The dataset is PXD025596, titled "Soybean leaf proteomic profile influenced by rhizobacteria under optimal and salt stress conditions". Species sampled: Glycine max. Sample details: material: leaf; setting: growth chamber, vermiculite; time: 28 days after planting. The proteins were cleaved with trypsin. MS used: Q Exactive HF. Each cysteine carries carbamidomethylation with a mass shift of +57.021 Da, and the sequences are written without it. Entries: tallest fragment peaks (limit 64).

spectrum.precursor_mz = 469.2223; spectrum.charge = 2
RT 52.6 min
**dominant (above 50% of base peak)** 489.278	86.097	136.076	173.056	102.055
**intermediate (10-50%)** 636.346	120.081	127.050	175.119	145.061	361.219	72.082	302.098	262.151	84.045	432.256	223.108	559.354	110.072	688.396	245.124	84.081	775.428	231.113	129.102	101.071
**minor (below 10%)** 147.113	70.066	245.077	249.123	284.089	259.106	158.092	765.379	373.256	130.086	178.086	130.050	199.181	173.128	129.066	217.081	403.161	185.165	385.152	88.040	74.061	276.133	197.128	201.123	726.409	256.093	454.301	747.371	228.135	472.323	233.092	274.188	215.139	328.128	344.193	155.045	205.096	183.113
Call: GDEFGAVSR (almost certain, 99%)
Modifications: none | Theoretical neutral mass: 936.4301 Da | Intensity explained: 56% | Cleavages seen: 7 of 8 | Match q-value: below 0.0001 | Protein: Lipoxygenase (LOX9, I1KH67) | Location: 484-492 | Observed mass: 936.430 Da | Residues whose order the peaks leave open: G1-D2
What each peak is: imm V at 72.08 | imm E-H2O at 84.05 | imm D at 88.04 | GA-CO internal at 101.07 | imm E at 102.06 | imm F at 120.08 | GA internal at 129.07 | a2 at 145.06 | b2-H2O at 155.05 | y1-NH3 at 158.09 | b2 at 173.06 | y1 at 175.12 | FG internal at 205.10 | DE-CO internal at 217.08 | GAV internal at 228.14 | DE internal at 245.08 | y2-NH3 at 245.12 | y2 at 262.15 | FGA internal at 276.13 | b3-H2O at 284.09 | b3 at 302.10 | y3-NH3 at 344.19 | y3 at 361.22 | y4 at 432.26 | y5 at 489.28 | y6 at 636.35 | y7-H2O at 747.37
Likely interfering peptide: YSESVVVR [z=2] - y2 at 274.19 | y3 at 373.26 | y4 at 472.32 | y5 at 559.35 | y6 at 688.40 | y7 at 775.43